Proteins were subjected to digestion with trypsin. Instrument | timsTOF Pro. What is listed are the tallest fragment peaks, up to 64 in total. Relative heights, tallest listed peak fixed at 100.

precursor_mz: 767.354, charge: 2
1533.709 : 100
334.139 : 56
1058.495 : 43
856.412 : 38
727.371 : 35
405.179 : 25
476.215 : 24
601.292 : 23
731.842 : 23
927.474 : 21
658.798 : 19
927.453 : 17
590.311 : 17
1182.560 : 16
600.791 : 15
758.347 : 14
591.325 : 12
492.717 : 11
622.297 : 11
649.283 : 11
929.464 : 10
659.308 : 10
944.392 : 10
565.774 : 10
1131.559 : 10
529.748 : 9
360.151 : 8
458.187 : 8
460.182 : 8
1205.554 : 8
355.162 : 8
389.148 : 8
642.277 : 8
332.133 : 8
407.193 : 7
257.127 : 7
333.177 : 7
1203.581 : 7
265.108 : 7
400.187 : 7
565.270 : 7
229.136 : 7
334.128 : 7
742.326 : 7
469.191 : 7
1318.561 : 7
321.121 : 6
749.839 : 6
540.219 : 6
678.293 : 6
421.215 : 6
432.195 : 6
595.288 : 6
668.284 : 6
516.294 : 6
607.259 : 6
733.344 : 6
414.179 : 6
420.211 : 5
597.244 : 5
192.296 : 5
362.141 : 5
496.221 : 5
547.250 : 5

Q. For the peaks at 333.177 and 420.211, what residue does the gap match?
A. The difference is 87.034, which corresponds to serine (S), residue mass 87.032.

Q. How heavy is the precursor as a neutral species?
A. 1532.693 Da, the result of (m/z minus 1.00728) times 2.

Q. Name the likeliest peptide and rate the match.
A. AFDAAMAEHGLSDAK, 99%

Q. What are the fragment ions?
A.
* 333.177 = y3
* 420.211 = y4
* 590.311 = y6
* 727.371 = y7
* 856.412 = y8
* 927.453 = y9
* 1058.495 = y10
* 529.748 = y10(2+)
* 565.270 = y11(2+)
* 600.791 = y12(2+)
* 731.842 = y14(2+)
* 334.139 = b3
* 405.179 = b4
* 476.215 = b5
* 607.259 = b6
* 678.293 = b7
* 944.392 = b9
* 1182.560 = y12-18
* 649.283 = y13-18(2+)
* 758.347 = precursor-18(2+)
* 1533.709 = precursor
* 389.148 = internal DAAM
* 565.774 = y11(2+) iso1